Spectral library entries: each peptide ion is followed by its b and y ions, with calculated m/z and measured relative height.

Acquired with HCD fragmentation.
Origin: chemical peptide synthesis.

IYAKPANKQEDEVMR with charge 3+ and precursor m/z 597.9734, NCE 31
175.119 80 y(1)
277.155 270 b(2)
306.159 50 y(2)
348.192 80 b(3)
405.228 60 y(3)
453.703 20 y(7)++
507.790 30 b(9)++
517.750 50 y(8)++
534.270 120 y(4)
572.311 20 b(10)++
574.772 50 y(9)++
610.290 30 y(10)++
629.825 20 b(11)++
649.297 120 y(5)
658.817 999 y(11)++
722.864 160 y(12)++
758.383 400 y(13)++
778.340 200 y(6)
839.914 240 y(14)++
886.515 30 b(8)
906.399 140 y(7)
1034.494 30 y(8)
1148.536 20 y(9)
1219.574 10 y(10)
1316.626 70 y(11)

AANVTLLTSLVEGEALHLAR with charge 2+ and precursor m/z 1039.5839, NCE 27
175.119 210 y(1)
246.156 180 y(2)
257.124 220 b(3)
356.193 160 b(4)
359.240 170 y(3)
457.241 140 b(5)
496.299 240 y(4)
570.325 210 b(6)
609.383 80 y(5)
680.420 250 y(6)
683.409 280 b(7)
784.456 150 b(8)
811.467 100 y(15)++
861.991 110 y(16)++
866.484 689 y(8)
968.547 80 y(18)++
995.527 619 y(9)
1083.641 70 b(11)
1094.595 739 y(10)
1207.679 320 y(11)
1294.711 649 y(12)
1395.759 999 y(13)
1508.843 539 y(14)
1621.927 190 y(15)
1722.975 210 y(16)

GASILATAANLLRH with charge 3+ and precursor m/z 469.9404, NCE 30
129.066 330 b(2)
156.077 460 y(1)
216.098 350 b(3)
312.178 240 y(2)
329.182 80 b(4)
362.217 150 y(6)++
397.735 230 y(7)++
425.262 370 y(3)
448.259 699 y(8)++
483.778 769 y(9)++
538.346 190 y(4)
540.320 999 y(10)++
596.862 90 y(11)++
640.378 160 y(12)++
652.389 529 y(5)
723.426 529 y(6)
794.463 569 y(7)
895.511 440 y(8)
966.548 320 y(9)
1079.632 110 y(10)

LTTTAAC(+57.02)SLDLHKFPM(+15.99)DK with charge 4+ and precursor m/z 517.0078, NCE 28
147.113 70 y(1)
215.139 220 b(2)
262.140 30 y(2)
382.859 10 y(9)+++
391.199 20 y(6)++
417.234 20 b(4)
449.564 60 y(11)+++
459.729 100 y(7)++
488.271 120 b(5)
502.908 200 y(12)+++
506.228 160 y(4)
516.271 400 y(8)++
526.587 80 y(13)+++
550.266 70 y(14)+++
559.309 50 b(6)
573.784 280 y(9)++
583.948 80 y(15)+++
601.964 20 b(16)+++
617.631 70 y(16)+++
630.326 320 y(10)++
640.306 20 b(17)+++
651.313 50 y(17)+++
653.296 140 y(5)
673.842 999 y(11)++
719.339 40 b(7)
753.858 609 y(12)++
781.391 110 y(6)
789.376 430 y(13)++
824.895 509 y(14)++
875.419 230 y(15)++
918.450 60 y(7)
919.455 30 b(9)
1031.534 30 y(8)
1147.566 10 b(11)

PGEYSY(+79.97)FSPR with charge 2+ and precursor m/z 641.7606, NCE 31
155.081 500 b(2)
175.119 70 y(1)
272.172 230 y(2)
284.124 789 b(3)
359.204 190 y(3)
418.671 60 y(6)++
447.187 210 b(4)
500.202 110 y(7)++
506.272 230 y(4)
534.219 40 b(5)
749.302 270 y(5)
777.249 30 b(6)
836.334 999 y(6)
924.318 50 b(7)
999.397 859 y(7)
1011.350 10 b(8)
1128.440 220 y(8)
1185.461 919 y(9)

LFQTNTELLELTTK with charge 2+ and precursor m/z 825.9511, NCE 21
147.113 50 y(1)
248.160 130 y(2)
261.160 350 b(2)
349.208 300 y(3)
389.218 440 b(3)
462.292 260 y(4)
490.266 190 b(4)
591.335 300 y(5)
604.309 130 b(5)
695.875 999 y(12)++
704.419 260 y(6)
705.357 60 b(6)
769.409 300 y(13)++
834.399 50 b(7)
946.546 290 y(8)
1047.593 350 y(9)
1060.567 70 b(9)
1161.636 370 y(10)
1189.610 80 b(10)
1262.684 749 y(11)
1302.694 60 b(11)
1390.742 290 y(12)
1403.742 20 b(12)

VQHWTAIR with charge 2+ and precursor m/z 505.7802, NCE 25
175.119 70 y(1)
228.134 220 b(2)
288.203 10 y(2)
359.240 30 y(3)
365.193 220 b(3)
392.217 999 y(6)++
456.246 100 y(7)++
460.288 180 y(4)
551.273 40 b(4)
646.367 410 y(5)
723.357 10 b(6)
783.426 639 y(6)
836.441 20 b(7)
911.485 20 y(7)

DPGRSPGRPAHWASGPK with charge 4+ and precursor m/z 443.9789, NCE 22
323.171 400 y(6)++
376.860 200 b(11)+++
388.219 400 y(4)
438.887 400 b(12)+++
459.256 400 y(5)
510.583 400 b(15)+++
520.943 200 y(15)+++
564.786 999 b(11)++
645.336 400 y(6)

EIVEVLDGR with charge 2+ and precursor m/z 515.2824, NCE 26
175.119 20 y(1)
230.629 30 y(4)++
232.140 360 y(2)
243.134 589 b(2)
280.164 20 y(5)++
342.202 130 b(3)
344.685 30 y(6)++
347.167 350 y(3)
394.219 240 y(7)++
450.761 10 y(8)++
460.251 879 y(4)
471.245 110 b(4)
559.320 869 y(5)
570.313 40 b(5)
688.362 999 y(6)
787.431 929 y(7)

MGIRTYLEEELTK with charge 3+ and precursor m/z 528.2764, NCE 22
147.113 20 y(1)
189.069 40 b(2)
248.160 30 y(2)
361.245 30 y(3)
361.686 60 b(6)++
374.690 30 y(6)++
418.228 70 b(7)++
431.232 60 y(7)++
482.750 80 b(8)++
490.287 40 y(4)
547.271 20 b(9)++
611.792 20 b(10)++
619.330 140 y(5)
641.338 60 y(10)++
697.880 150 y(11)++
718.858 10 b(12)++
722.365 130 b(6)
726.391 999 y(12)++
748.372 260 y(6)
835.449 60 b(7)
861.456 80 y(7)
964.492 20 b(8)

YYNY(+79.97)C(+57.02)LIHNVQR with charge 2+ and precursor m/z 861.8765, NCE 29
175.119 200 y(1)
303.178 150 y(2)
327.134 130 b(2)
402.246 120 y(3)
441.177 90 b(3)
516.289 470 y(4)
520.277 30 y(8)++
641.792 140 y(9)++
653.348 999 y(5)
684.207 170 b(4)
698.813 709 y(10)++
766.432 390 y(6)
780.345 380 y(11)++
879.516 260 y(7)
957.321 130 b(6)
1039.547 330 y(8)
1070.405 100 b(7)
1207.464 150 b(8)
1282.576 160 y(9)
1321.507 90 b(9)
1396.619 260 y(10)
1420.576 40 b(10)
1548.634 60 b(11)